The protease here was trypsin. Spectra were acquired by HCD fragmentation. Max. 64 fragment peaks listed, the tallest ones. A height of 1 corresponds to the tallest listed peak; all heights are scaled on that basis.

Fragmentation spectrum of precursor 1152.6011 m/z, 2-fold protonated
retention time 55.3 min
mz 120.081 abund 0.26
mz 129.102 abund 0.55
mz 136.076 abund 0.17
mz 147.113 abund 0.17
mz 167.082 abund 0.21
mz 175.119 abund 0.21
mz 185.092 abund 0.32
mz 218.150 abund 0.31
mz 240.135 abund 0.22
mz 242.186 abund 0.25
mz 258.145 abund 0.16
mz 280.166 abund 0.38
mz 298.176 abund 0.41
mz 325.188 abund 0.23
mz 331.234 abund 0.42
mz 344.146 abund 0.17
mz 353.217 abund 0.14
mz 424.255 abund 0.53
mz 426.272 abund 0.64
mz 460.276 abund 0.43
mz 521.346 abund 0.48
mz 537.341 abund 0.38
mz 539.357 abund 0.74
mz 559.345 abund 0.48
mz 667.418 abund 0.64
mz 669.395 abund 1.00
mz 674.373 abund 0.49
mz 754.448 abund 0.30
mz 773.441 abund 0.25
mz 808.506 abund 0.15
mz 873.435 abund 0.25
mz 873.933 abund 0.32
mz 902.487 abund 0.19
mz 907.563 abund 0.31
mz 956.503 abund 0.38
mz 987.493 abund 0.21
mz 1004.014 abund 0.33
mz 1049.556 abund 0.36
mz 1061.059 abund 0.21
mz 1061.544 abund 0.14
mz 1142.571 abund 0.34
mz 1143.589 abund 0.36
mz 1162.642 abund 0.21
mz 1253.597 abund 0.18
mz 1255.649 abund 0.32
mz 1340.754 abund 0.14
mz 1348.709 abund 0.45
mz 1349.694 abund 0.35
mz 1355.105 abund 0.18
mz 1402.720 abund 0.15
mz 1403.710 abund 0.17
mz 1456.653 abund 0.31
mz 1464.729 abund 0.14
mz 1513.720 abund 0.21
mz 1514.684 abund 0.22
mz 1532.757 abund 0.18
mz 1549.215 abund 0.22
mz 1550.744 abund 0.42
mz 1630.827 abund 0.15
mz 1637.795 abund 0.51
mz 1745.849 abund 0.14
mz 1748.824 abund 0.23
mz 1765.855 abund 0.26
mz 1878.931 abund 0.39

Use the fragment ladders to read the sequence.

Neutral mass 2303.188 Da (precursor m/z 1152.6011, 2+).

Reading from the C-terminal end, the y series starts at water plus a proton (19.018):
y1 147.113: +128.095 = K
y2 218.150: +71.037 = A
y3 331.234: +113.084 = L/I
y4 460.276: +129.042 = E
y5 559.345: +99.069 = V
y6 674.373: +115.028 = D
y7 773.441: +99.068 = V
y8 902.487: +129.046 = E
y9 1049.556: +147.069 = F
y10 1162.642: +113.086 = L/I
y? 1348.709: +186.067 = a gap, perhaps W, or A + D, or E + G
y? 1637.795: +289.086 = a gap, perhaps C(+57.02) + E
y? 1765.855: +128.060 = Q
y? 1878.931: +113.076 = L/I
Subtracting the last y ion from MH+: 425.26 = a stretch of undetermined residues

b series, N-terminal end first, starting from the mass of a proton (1.007):
b2 185.092: +184.085 = a gap, perhaps P + S
b3 298.176: +113.084 = L/I
b4 426.272: +128.096 = K
b5 539.357: +113.085 = L/I
b6 667.418: +128.061 = Q
b7 754.448: +87.030 = S
b9 956.503: +202.055 = a gap, perhaps D + S
b? 1142.571: +186.068 = a gap, perhaps W, or A + D, or E + G
b? 1255.649: +113.078 = L/I
b? 1402.720: +147.071 = F
b? 1630.827: +228.107 = a gap, perhaps D + L/I, or E + V, or M + P
b? 1745.849: +115.022 = D

That gives <184.085>LKLQS<202.055><186.068>LFEVDVELAK; these steps do not settle the rest. Mass does not tell L from I, so L stands for either.

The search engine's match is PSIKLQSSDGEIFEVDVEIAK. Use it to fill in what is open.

184.085 = PS (calculated 184.085)
202.055 = SD (calculated 202.059)
186.068 = GE (calculated 186.064)
Total: 2303.190 Da calculated, 2303.188 Da from the precursor.

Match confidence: 99%
Identified fragments: 147.113 [y(1)], 218.150 [y(2)], 331.234 [y(3)], 460.276 [y(4)], 559.345 [y(5)], 674.373 [y(6)], 773.441 [y(7)], 902.487 [y(8)], 1049.556 [y(9)], 1162.642 [y(10)], 1348.709 [y(12)], 1550.744 [y(14)], 1637.795 [y(15)], 1765.855 [y(16)], 1878.931 [y(17)], 1004.014 [y(18)^2], 185.092 [b(2)], 298.176 [b(3)], 426.272 [b(4)], 539.357 [b(5)], 667.418 [b(6)], 754.448 [b(7)], 956.503 [b(9)], 1142.571 [b(11)], 1255.649 [b(12)], 1402.720 [b(13)], 1630.827 [b(15)], 1745.849 [b(16)], 873.435 [b(16)^2], 987.493 [b(18)^2], 129.102 [y(1)-18], 1532.757 [y(14)-18], 1748.824 [y(16)-17], 167.082 [b(2)-18], 280.166 [b(3)-18], 521.346 [b(5)-18], 1143.589 [precursor-18^2], 242.186 [internal-IK], 344.146 [internal-EVD], 120.081 [imm(F)], 873.933 [b(16)^2 iso1]